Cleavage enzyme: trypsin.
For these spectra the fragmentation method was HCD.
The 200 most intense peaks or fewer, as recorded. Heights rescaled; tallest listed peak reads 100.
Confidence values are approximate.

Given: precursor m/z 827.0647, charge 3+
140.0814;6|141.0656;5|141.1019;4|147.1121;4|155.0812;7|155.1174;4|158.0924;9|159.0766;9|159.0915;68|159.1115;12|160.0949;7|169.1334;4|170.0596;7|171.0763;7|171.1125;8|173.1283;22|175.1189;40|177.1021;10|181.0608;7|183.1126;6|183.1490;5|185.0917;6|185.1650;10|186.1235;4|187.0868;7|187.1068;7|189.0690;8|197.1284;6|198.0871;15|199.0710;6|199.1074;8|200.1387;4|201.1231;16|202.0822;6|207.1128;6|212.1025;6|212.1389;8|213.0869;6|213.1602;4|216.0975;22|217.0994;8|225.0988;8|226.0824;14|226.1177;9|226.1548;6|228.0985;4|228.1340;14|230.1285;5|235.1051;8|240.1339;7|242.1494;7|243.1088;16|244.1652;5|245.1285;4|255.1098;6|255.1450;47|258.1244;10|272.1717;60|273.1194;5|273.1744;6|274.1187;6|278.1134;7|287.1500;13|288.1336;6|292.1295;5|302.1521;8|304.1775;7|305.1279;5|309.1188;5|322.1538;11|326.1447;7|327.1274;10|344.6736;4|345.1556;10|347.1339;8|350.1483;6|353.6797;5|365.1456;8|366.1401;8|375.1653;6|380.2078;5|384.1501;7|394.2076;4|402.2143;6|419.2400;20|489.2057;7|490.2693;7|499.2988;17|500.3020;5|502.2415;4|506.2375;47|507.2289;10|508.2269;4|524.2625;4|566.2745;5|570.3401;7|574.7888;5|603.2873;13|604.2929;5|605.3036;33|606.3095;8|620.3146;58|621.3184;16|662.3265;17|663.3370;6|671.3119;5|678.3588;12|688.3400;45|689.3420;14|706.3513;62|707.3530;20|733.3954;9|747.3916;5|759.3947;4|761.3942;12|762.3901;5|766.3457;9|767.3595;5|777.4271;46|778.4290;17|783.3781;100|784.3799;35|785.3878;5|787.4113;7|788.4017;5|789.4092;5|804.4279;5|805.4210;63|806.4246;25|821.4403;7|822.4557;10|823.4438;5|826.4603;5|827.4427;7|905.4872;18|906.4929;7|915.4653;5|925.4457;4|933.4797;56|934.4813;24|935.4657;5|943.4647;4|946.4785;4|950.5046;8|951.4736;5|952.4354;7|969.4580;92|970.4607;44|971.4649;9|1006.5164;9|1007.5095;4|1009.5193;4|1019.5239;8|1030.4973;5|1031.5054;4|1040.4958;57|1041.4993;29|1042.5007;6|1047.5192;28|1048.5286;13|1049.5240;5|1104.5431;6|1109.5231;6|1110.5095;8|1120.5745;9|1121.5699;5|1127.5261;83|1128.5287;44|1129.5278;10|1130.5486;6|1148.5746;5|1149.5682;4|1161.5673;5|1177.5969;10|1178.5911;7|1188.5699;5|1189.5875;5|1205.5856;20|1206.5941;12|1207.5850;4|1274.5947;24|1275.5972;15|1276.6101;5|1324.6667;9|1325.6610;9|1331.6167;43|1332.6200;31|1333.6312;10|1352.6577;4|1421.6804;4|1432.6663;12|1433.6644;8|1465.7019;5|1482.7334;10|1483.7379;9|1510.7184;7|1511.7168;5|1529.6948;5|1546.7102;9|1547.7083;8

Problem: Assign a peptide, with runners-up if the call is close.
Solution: FRSDVTVQNTGFSAWYNSFPR
Confidence: 99%
Lower-ranked matches: none

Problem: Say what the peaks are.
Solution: 175.1189 is y1, 272.1717 is y2, 419.2400 is y3, 620.3146 is y5, 783.3781 is y6, 969.4580 is y7, 1040.4958 is y8, 1127.5261 is y9, 1274.5947 is y10, 1331.6167 is y11, 1432.6663 is y12, 1546.7102 is y13, 304.1775 is b2, 506.2375 is b4, 605.3036 is b5, 706.3513 is b6, 353.6797 is b6++, 805.4210 is b7, 933.4797 is b8, 1047.5192 is b9, 524.2625 is b9++, 1148.5746 is b10, 574.7888 is b10++, 1205.5856 is b11, 1352.6577 is b12, 1510.7184 is b14, 158.0924 is y1-NH3, 255.1450 is y2-NH3, 402.2143 is y3-NH3, 245.1285 is y4-NH3++, 766.3457 is y6-NH3, 952.4354 is y7-NH3, 1109.5231 is y9-H2O, 1110.5095 is y9-NH3, 287.1500 is b2-NH3, 489.2057 is b4-NH3, 688.3400 is b6-H2O, 344.6736 is b6-H2O++, 787.4113 is b7-H2O, 394.2076 is b7-H2O++, 915.4653 is b8-H2O, 1030.4973 is b9-NH3, 1130.5486 is b10-H2O, 566.2745 is b10-NH3++, 1188.5699 is b11-NH3, 1421.6804 is b13-H2O, 678.3588 is a6, 777.4271 is a7, 905.4872 is a8, 1019.5239 is a9, 1120.5745 is a10, 1177.5969 is a11, 1324.6667 is a12, 1482.7334 is a14, 141.0656 is int TG-H2O, 159.0766 is int TG, 173.1283 is int VT-CO, 183.1126 is int VT-H2O, 198.0871 is int NT-H2O, 200.1387 is int VQ-CO, 201.1231 is int VT, 202.0822 is int NS, 216.0975 is int NT, 228.1340 is int VQ, 230.1285 is int AW-CO, 243.1088 is int QN, 255.1098 is int NTG-H2O, 258.1244 is int AW, 273.1194 is int NTG, 274.1187 is int GFS-H2O, 278.1134 is int YN, 292.1295 is int GFS, 322.1538 is int WY-CO, 345.1556 is int SAW, 347.1339 is int YNS-H2O, 350.1483 is int WY, 365.1456 is int YNS, 159.0915 is Imm-W, 160.0949 is Imm-W isotope, 217.0994 is int NT isotope, 273.1744 is y2 isotope, 606.3095 is b5 isotope, 621.3184 is y5 isotope, 689.3420 is b6-H2O isotope, 707.3530 is b6 isotope, 778.4290 is a7 isotope, 784.3799 is y6 isotope, 785.3878 is y6 2nd isotope, 806.4246 is b7 isotope, 906.4929 is a8 isotope, 934.4813 is b8 isotope, 970.4607 is y7 isotope, 971.4649 is y7 2nd isotope, 1031.5054 is b9-NH3 isotope, 1041.4993 is y8 isotope, 1042.5007 is y8 2nd isotope, 1048.5286 is b9 isotope, 1049.5240 is b9 2nd isotope, 1121.5699 is a10 isotope, 1128.5287 is y9 isotope, 1129.5278 is y9 2nd isotope, 1149.5682 is b10 isotope, 1178.5911 is a11 isotope, 1206.5941 is b11 isotope, 1275.5972 is y10 isotope, 1276.6101 is y10 2nd isotope, 1325.6610 is a12 isotope, 1332.6200 is y11 isotope, 1333.6312 is y11 2nd isotope, 1433.6644 is y12 isotope, 1483.7379 is a14 isotope, 1511.7168 is b14 isotope, 1547.7083 is y13 isotope